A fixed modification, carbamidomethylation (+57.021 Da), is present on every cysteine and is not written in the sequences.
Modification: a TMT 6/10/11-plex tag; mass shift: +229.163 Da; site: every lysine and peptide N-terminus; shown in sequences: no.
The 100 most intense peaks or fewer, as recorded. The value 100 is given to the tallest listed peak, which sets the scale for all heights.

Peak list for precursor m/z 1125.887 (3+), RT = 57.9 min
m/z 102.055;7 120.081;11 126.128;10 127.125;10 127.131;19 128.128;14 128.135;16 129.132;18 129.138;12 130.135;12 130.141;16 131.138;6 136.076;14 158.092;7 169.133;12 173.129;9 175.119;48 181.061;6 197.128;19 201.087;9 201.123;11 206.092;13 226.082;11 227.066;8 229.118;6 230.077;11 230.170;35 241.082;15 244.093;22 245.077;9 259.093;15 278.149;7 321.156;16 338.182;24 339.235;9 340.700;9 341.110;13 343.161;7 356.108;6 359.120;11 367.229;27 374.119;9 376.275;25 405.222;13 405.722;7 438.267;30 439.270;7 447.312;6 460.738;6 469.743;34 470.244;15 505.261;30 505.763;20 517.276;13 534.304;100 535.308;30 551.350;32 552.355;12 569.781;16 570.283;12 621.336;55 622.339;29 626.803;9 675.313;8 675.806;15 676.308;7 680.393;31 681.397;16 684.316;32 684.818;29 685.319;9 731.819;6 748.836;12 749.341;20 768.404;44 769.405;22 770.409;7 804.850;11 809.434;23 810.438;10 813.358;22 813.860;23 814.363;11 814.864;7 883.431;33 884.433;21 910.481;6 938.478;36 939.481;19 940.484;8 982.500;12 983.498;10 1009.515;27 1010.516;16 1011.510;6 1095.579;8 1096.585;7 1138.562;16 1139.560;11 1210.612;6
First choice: HALEEEAENDEEVLTVQDLVDFSPVYR
Certainty: very high
Modifications: only the fixed ones; Formula: C145[13C]4H228N35[15N]O53; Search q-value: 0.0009; From protein: Exocyst complex component 6 (Exoc6, Q8R313); Taxon: Mus musculus; Neutral mass: 3374.639 Da
Annotated peaks: 102.055 (Imm-E), 120.081 (Imm-F), 126.128 (reporter ion), 127.125 (reporter ion), 127.131 (reporter ion), 128.128 (reporter ion), 128.135 (reporter ion), 129.132 (reporter ion), 129.138 (reporter ion), 130.135 (reporter ion), 130.141 (reporter ion), 131.138 (reporter ion), 136.076 (Imm-Y), 158.092 (y1-NH3), 169.133 (int PV-CO), 173.129 (int TV-CO), 175.119 (y1), 197.128 (int PV), 201.087 (int EA), 201.123 (int TV), 226.082 (int EN-H2O), 227.066 (int DE-H2O), 229.118 (int EV), 230.077 (int ND), 230.170 (intact tag), 241.082 (int EE-H2O), 244.093 (int EN), 245.077 (int DE), 259.093 (int EE), 321.156 (y2-NH3), 338.182 (y2), 339.235 (a1), 340.700 (b4^2), 341.110 (int END-H2O), 343.161 (int VQD), 356.108 (int DEE-H2O), 359.120 (int END), 367.229 (b1), 374.119 (int DEE), 405.222 (b5^2), 405.722 (b5^2 M+1), 438.267 (b2), 439.270 (b2 M+1), 460.738 (b6-H2O^2), 469.743 (b6^2), 470.244 (b6^2 M+1), 505.261 (b7^2), 505.763 (b7^2 M+1), 517.276 (y4-NH3), 534.304 (y4), 535.308 (y4 M+1), 551.350 (b3), 552.355 (b3 M+1), 569.781 (b8^2), 570.283 (b8^2 M+1), 621.336 (y5), 622.339 (y5 M+1), 626.803 (b9^2), 675.313 (b10-H2O^2), 675.806 (b10-NH3^2), 676.308 (b10-NH3^2 M+1), 680.393 (b4), 681.397 (b4 M+1), 684.316 (b10^2), 684.818 (b10^2 M+1), 685.319 (b10^2 M+2), 748.836 (b11^2), 749.341 (b11^2 M+1), 768.404 (y6), 769.405 (y6 M+1), 770.409 (y6 M+2), 804.850 (b12-NH3^2), 809.434 (b5), 810.438 (b5 M+1), 813.358 (b12^2), 813.860 (b12^2 M+1), 814.363 (b12^2 M+2), 814.864 (b12^2 M+3), 883.431 (y7), 884.433 (y7 M+1), 910.481 (a6), 938.478 (b6), 939.481 (b6 M+1), 940.484 (b6 M+2), 982.500 (y8), 983.498 (y8 M+1), 1009.515 (b7), 1010.516 (b7 M+1), 1011.510 (b7 M+2), 1095.579 (y9), 1096.585 (y9 M+1), 1138.562 (b8), 1139.560 (b8 M+1), 1210.612 (y10)

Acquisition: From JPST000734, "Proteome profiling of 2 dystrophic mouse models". Origin (species): Mus musculus. The sample: strain: C57BL/6 background; material: tibialis anterior muscle; health: mixed: healthy and Duchenne muscular dystrophy models; multiplexed genotypes: wild type, mdx, mdx52 (3 mice each); fraction: IEF fraction 08. Digestion protease: trypsin. Note that the data were acquired on Q Exactive with HCD fragmentation.